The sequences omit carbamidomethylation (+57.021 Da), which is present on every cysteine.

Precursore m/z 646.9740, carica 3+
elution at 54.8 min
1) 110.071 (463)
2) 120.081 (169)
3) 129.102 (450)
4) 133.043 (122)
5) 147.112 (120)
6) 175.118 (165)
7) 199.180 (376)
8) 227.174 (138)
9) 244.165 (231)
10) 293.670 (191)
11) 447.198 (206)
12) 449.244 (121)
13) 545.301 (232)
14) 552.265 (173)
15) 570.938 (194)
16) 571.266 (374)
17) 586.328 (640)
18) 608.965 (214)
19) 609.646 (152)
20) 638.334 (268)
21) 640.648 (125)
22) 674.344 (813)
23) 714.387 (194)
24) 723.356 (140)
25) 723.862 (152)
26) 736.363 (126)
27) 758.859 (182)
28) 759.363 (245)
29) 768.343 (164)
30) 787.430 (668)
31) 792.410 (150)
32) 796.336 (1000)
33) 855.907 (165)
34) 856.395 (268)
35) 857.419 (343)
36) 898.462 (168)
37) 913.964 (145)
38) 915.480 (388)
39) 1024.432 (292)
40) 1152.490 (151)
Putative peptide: NANHPDFPMQIEQLER [90%]
Mods: none
Calculated monoisotopic mass: 1937.9054 Da
Explained intensity: 46%
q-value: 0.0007
From protein: Cytoplasmic dynein 1 heavy chain 1 (DYNC1H1, Q14204)
Protein positions: 2473-2488
Species: Homo sapiens
Peak annotations:
110.07 → imm H
120.08 → imm F
175.12 → y1
447.20 → b8 2+
449.24 → y7-H2O 2+
545.30 → y4
674.34 → y5
768.34 → a7
787.43 → y6
796.34 → b7
898.46 → y7-NH3
915.48 → y7
1024.43 → b9
1152.49 → b10

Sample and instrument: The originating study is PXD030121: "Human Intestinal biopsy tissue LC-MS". The sample derives from Homo sapiens. Sample details: material: colon biopsy tissue; clinical group: severe ulcerative colitis; treatment: none (no infliximab history). Protease: trypsin. MS/MS on Orbitrap Exploris 480, fragmentation by HCD.